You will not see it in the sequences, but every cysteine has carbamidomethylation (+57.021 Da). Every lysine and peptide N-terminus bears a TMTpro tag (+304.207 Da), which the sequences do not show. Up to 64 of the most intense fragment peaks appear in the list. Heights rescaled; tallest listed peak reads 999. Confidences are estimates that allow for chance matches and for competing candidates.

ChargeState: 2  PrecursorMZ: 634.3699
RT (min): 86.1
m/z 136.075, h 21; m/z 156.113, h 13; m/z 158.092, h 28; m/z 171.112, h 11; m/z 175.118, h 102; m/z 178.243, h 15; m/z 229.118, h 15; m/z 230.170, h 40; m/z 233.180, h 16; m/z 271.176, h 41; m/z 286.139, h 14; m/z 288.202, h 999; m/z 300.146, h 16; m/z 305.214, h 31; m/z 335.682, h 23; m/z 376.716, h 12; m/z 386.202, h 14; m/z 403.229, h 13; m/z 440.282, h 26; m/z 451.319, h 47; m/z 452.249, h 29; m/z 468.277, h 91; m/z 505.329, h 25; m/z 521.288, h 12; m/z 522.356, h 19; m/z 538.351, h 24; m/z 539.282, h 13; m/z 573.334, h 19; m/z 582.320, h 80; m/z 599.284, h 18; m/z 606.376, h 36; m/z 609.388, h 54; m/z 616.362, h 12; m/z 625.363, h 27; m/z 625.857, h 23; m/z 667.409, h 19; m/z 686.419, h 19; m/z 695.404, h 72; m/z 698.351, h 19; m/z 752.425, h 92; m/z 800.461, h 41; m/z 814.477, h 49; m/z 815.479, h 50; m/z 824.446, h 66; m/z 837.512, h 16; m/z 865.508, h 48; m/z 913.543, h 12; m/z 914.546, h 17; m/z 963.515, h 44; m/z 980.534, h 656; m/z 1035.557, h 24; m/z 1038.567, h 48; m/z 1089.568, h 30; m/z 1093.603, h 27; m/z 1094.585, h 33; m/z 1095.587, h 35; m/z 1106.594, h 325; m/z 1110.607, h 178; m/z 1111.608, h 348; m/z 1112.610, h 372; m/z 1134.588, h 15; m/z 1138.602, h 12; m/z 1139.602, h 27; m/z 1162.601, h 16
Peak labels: 175.118: y1 +R, 288.202: y2 +L, 403.229: y3 +D, 573.334: y5 +GL, 686.419: y6 +L, 800.461: y7 +N, 468.277: b1 +Y, 582.320: b2 +N, 695.404: b3 +L, 752.425: b4 +G, 865.508: b5 +L, 980.534: b6 +D, 158.092: y1-NH3, 271.176: y2-NH3, 386.202: y3-NH3, 963.515: b6-NH3, 440.282: a1, 667.409: a3, 837.512: a5, 625.363: p-H2O^2, 625.857: p-NH3^2, 171.112: internal-LG, 229.118: internal-LD, 286.139: internal-GLD, 136.075: Y immonium, 305.214: tag ion
Candidate: YNLGLDLR
Probability correct: 0.99
PTMs: only the fixed ones | Molecular formula: C51[13C]7H95N13[15N]2O16 | Monoisotopic mass: 1266.7257 Da | Backbone bonds with an ion: 7 of 7

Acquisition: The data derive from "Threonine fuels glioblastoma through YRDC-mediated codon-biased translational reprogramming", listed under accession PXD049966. In terms of species, the sample is from Homo sapiens. Conditions of this sample: strain: GSC456; material: glioblastoma stem cells; health: glioblastoma; fraction: 04. Digestion was done with trypsin. The fragmentation method was HCD, and the measurements were made on Orbitrap Fusion Lumos.